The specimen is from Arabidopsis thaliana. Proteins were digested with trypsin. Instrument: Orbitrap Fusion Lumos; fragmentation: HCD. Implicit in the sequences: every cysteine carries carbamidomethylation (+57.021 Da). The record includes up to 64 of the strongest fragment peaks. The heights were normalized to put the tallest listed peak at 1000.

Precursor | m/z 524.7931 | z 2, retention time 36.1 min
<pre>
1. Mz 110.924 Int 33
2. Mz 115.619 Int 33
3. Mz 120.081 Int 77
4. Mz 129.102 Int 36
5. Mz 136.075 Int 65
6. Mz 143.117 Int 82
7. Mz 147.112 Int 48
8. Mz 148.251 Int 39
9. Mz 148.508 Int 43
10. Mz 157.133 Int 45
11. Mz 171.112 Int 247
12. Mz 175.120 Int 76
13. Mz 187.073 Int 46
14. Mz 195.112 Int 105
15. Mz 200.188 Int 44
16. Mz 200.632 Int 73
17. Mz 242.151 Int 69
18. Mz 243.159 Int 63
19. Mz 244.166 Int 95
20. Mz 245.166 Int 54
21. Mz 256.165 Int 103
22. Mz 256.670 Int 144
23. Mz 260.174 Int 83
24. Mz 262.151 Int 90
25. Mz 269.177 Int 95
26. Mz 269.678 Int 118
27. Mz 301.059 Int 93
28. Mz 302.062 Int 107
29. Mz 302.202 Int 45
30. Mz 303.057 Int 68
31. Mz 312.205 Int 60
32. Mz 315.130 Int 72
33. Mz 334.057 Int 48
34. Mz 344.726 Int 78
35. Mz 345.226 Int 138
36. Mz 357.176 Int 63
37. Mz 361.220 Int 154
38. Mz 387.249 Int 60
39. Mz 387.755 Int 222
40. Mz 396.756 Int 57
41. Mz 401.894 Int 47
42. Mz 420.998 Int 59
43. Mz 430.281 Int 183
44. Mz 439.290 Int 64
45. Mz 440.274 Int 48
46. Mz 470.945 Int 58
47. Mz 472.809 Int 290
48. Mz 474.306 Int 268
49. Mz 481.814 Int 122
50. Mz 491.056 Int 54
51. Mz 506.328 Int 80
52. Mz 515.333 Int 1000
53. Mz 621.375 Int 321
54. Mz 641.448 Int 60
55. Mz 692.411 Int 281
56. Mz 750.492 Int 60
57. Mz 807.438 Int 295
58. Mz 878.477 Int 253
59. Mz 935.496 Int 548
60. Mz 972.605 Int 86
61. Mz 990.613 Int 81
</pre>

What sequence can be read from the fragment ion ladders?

Neutral precursor mass: 1047.572 Da, from m/z 524.7931 at charge 2+.

y ladder from the C-terminus, baseline water + proton = 19.018:
y1 175.120: +156.102 = R
y2 262.151: +87.031 = S
y3 361.220: +99.069 = V
y4 474.306: +113.086 = L/I
y5 621.375: +147.069 = F
y6 692.411: +71.036 = A
y7 807.438: +115.027 = D
y8 878.477: +71.039 = A
y9 935.496: +57.019 = G
What is left from the last y ion to MH+: 113.08 = L/I

The b series is read from the N-terminus and starts from a proton (1.007):
b2 171.112: +170.105 = maybe A + V, or G + L/I; order not shown
b3 242.151: +71.039 = A
b4 357.176: +115.025 = D

The peptide comes out as LGADAFLVSR, calculated mass 1047.571 Da. Caveat: nothing in these steps tells L from I.

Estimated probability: 0.99
Explained peaks:
ion	m/z
y9+	935.50
y5+	621.38
y7+	807.44
y6+	692.41
y4+	474.31
y8+	878.48
b2+	171.11
y3+	361.22
y2+	262.15
a2+	143.12
imm. F	120.08
y1+	175.12
int(GADA)	315.13
b3+	242.15
b4+	357.18